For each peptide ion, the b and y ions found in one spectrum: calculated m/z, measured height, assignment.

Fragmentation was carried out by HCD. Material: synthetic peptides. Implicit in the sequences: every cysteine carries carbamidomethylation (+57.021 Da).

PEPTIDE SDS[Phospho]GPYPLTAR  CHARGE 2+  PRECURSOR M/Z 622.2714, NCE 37
557.341(100) [y5]
720.404(37) [y6]
817.457(32) [y7]
874.478(14) [y8]
175.119(13) [y1]
347.204(10) [y3]
203.066(6) [b2]
460.288(6) [y4]
279.174(5) [y5 2+]
246.156(4) [y2]
409.232(2) [y7 2+]

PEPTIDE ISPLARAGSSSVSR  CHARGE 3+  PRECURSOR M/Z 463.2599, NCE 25
594.328(100) [y12 2+]
637.844(26) [y13 2+]
545.802(15) [y11 2+]
489.260(14) [y10 2+]
201.123(10) [b2]

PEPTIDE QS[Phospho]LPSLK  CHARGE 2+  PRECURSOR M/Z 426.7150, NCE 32
444.282(100) [y4]
147.113(24) [y1]
347.229(21) [y3]
260.197(15) [y2]
222.644(11) [y4 2+]
557.366(4) [y5]
296.064(1) [b2]

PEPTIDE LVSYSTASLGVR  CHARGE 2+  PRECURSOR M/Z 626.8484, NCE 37
1040.537(100) [y10]
790.442(57) [y8]
213.160(28) [b2]
703.410(23) [y7]
953.505(22) [y9]
602.362(15) [y6]
531.325(12) [y5]
175.119(10) [y1]
300.192(9) [b3]
331.209(6) [y3]
1139.605(5) [y11]
444.293(4) [y4]
274.187(1) [y2]

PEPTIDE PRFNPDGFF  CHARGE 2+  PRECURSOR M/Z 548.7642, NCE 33
784.374(100) [b7]
166.086(48) [y1]
515.273(36) [b4]
931.442(36) [b8]
727.352(30) [b6]
392.690(14) [b7 2+]
313.155(11) [y2]
364.180(9) [b6 2+]
254.161(7) [b2]
582.256(5) [y5]
258.140(2) [b4 2+]
466.225(2) [b8 2+]

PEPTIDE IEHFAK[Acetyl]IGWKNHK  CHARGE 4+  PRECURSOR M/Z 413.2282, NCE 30
635.856(100) [y10 2+]
769.410(68) [y6]
562.322(52) [y9 2+]
469.926(46) [y11 3+]
147.113(43) [y1]
380.193(39) [b3]
385.209(34) [y6 2+]
626.846(32) [b10 2+]
512.940(30) [y12 3+]
398.215(29) [y3]
526.804(29) [y8 2+]
526.310(26) [y4]
441.751(22) [y7 2+]
882.494(22) [y7]
752.396(19) [b12 2+]
712.389(17) [y5]
284.172(16) [y2]
768.404(14) [b6]
598.298(13) [b5]
356.698(8) [y5 2+]
257.142(6) [y6 3+]
384.706(6) [b6 2+]
1124.589(5) [b9]
190.600(2) [b3 2+]
243.134(2) [b2]
424.240(2) [y10 3+]
501.933(2) [b12 3+]
704.386(2) [y11 2+]
1052.600(2) [y8]

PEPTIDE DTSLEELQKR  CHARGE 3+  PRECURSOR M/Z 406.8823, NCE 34
802.442(100) [y6]
673.399(65) [y5]
175.119(62) [y1]
544.357(48) [y4]
431.272(33) [y3]
303.214(23) [y2]
458.267(23) [y7 2+]
401.725(21) [y6 2+]
217.082(17) [b2]
501.783(14) [y8 2+]
337.203(8) [y5 2+]
272.682(7) [y4 2+]
216.140(2) [y3 2+]
915.526(2) [y7]

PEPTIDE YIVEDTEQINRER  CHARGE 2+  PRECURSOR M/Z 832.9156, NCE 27
523.273(100) [y8 2+]
580.786(26) [y9 2+]
175.119(22) [y1]
277.155(18) [b2]
1490.712(16) [b12]
694.842(9) [y11 2+]
408.228(7) [y6 2+]
815.448(7) [y6]
376.223(3) [b3]
304.162(2) [y2]
645.308(2) [y10 2+]

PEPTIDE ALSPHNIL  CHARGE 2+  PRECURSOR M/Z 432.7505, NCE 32
496.288(100) [y4]
185.128(77) [b2]
593.341(33) [y5]
132.102(32) [y1]
680.373(31) [y6]
620.315(17) [b6]
733.399(17) [b7]
506.272(12) [b5]
245.186(9) [y2]
272.160(8) [b3]
359.229(4) [y3]
793.457(3) [y7]

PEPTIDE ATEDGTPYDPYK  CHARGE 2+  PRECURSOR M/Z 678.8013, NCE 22
782.372(100) [y6]
407.229(27) [y3]
575.231(26) [b6]
1055.468(22) [y9]
173.092(20) [b2]
940.441(18) [y8]
1184.511(16) [y10]
592.759(13) [y10 2+]
417.162(12) [b4]
883.420(9) [y7]
522.256(7) [y4]
643.283(7) [y11 2+]
950.374(6) [b9]
474.183(5) [b5]
302.135(4) [b3]
391.690(4) [y6 2+]
147.113(3) [y1]
685.319(2) [y5]
835.347(2) [b8]
310.176(1) [y2]

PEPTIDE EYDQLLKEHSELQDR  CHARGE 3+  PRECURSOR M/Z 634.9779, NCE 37
747.363(100) [y6]
884.422(67) [y7]
1013.465(56) [y8]
175.119(50) [y1]
571.283(44) [y9 2+]
531.289(42) [y4]
627.826(35) [y10 2+]
660.331(32) [y5]
442.715(29) [y7 2+]
1141.560(26) [y9]
684.367(21) [y11 2+]
805.910(21) [y13 2+]
418.204(16) [y3]
1254.644(11) [y10]
507.236(10) [y8 2+]
290.146(7) [y2]
293.113(4) [b2]
887.442(3) [y14 2+]
536.199(2) [b4]
649.283(2) [b5]
1367.728(2) [y11]

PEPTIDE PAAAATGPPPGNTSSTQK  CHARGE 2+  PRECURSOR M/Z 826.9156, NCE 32
1113.553(100) [y11]
1170.575(69) [y12]
240.134(48) [b3]
311.171(48) [b4]
1016.501(46) [y10]
1271.623(41) [y13]
382.208(31) [b5]
919.448(26) [y9]
169.097(24) [b2]
557.280(21) [y11 2+]
1342.660(18) [y14]
540.278(12) [b7]
483.256(9) [b6]
1413.697(8) [y15]
550.283(7) [y5]
765.374(6) [y7]
376.219(5) [y3]
508.754(5) [y10 2+]
637.330(5) [b8]
1484.734(5) [y16]
275.171(4) [y2]
147.113(3) [y1]
651.331(3) [y6]
1190.580(3) [b14]

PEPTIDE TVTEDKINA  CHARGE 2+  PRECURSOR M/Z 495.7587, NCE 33
201.123(100) [b2]
790.394(89) [y7]
560.304(35) [y5]
689.346(17) [y6]
445.277(13) [y4]
204.098(11) [y2]
302.171(7) [b3]
395.701(6) [y7 2+]
317.182(4) [y3]
787.420(4) [b7]
451.235(3) [b8 2+]
546.241(2) [b5]
431.214(1) [b4]

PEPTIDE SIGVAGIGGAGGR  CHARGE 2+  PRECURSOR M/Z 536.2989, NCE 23
474.242(100) [y6]
715.385(91) [y9]
258.145(74) [b3]
201.123(71) [b2]
644.347(69) [y8]
357.213(67) [b4]
871.474(52) [y11]
436.241(42) [y11 2+]
428.250(31) [b5]
417.220(24) [y5]
358.196(14) [y9 2+]
587.326(13) [y7]
289.162(9) [y3]
598.356(9) [b7]
407.730(8) [y10 2+]
485.272(8) [b6]
360.199(5) [y4]
814.453(5) [y10]
492.783(4) [y12 2+]
232.140(3) [y2]
175.119(2) [y1]
655.377(2) [b8]